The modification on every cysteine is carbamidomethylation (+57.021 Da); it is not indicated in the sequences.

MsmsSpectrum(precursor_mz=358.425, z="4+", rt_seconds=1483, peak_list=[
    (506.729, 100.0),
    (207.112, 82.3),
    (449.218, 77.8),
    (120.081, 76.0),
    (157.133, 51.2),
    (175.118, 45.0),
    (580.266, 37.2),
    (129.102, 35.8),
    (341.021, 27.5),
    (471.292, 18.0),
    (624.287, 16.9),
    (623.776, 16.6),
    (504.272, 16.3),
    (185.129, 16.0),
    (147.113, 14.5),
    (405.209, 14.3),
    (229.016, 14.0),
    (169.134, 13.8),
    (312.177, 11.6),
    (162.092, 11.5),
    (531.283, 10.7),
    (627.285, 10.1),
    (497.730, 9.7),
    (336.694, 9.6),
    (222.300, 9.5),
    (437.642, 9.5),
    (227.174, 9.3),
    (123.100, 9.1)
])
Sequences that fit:
1. ALSFDNRGEEHR [99%]
Modifications: none
Molecular formula: C59H91N21O21
Calculated monoisotopic mass: 1429.6698 Da
Intensity explained: 58%
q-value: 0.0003
Measured neutral mass: 1429.671 Da
Stretches of unproven order: A1-L2, N6-R7, G8-E10
Fragment assignments:
m/z 506.729: y8^2
m/z 449.218: y7^2
m/z 120.081: immonium F
m/z 157.133: a2
m/z 175.118: y1
m/z 580.266: y9^2
m/z 623.776: y10^2
m/z 185.129: b2
m/z 312.177: y2
m/z 627.285: y5
m/z 497.730: y8-H2O^2

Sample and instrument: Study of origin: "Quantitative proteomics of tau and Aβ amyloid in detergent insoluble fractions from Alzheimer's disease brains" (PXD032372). Biological source: Homo sapiens. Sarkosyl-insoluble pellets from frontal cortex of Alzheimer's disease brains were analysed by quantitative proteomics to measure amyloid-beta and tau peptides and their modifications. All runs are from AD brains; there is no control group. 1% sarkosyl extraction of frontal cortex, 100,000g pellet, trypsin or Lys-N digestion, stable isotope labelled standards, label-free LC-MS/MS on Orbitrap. The sample was digested using trypsin. MS instrument: Orbitrap Eclipse | fragmentation: HCD.